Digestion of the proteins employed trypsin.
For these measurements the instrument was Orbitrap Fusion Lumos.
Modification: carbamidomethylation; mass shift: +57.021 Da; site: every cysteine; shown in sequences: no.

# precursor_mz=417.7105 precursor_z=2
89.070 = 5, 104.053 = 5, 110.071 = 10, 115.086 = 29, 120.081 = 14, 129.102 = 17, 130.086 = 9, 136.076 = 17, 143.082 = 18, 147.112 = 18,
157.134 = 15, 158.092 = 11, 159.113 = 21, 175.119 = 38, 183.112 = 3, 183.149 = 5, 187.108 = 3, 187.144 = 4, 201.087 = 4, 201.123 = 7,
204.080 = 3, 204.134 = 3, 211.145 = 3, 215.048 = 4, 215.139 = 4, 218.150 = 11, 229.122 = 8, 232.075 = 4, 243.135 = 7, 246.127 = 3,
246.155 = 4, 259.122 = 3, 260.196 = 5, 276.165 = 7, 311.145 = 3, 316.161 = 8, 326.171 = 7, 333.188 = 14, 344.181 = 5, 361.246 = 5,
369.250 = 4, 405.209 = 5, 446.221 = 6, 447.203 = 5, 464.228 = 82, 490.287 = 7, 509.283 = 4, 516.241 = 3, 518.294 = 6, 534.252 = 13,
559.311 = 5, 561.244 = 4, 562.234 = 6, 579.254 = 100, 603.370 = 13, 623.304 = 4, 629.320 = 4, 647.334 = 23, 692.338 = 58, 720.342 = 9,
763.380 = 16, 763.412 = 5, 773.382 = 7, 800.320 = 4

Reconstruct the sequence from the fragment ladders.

The precursor ion at m/z 417.7105 carries charge 2+, so its neutral mass is 833.406 Da.

y series from the C-terminal end, starting value H2O + H+ (19.018):
y1 175.119: +156.101 = R
y2 246.155: +71.036 = A
y3 333.188: +87.033 = S
y4 464.228: +131.040 = M
y5 579.254: +115.026 = D
y6 692.338: +113.084 = L/I
y7 763.380: +71.042 = A
Subtract the last y ion from the whole peptide (MH+): 71.03 = A

The peptide in the match is AALDMSAR, at 833.407 Da by calculation. The ladders do not distinguish L from I.

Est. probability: 99%
Annotation: y1 = 175.119 | y2 = 246.155 | y3 = 333.188 | y4 = 464.228 | y5 = 579.254 | y6 = 692.338 | y7 = 763.380 | b2 = 143.082 | y1-NH3 = 158.092 | y3-NH3 = 316.161 | y4-H2O = 446.221 | y4-NH3 = 447.203 | y5-H2O = 561.244 | y5-NH3 = 562.234 | a2 = 115.086 | Imm-M = 104.053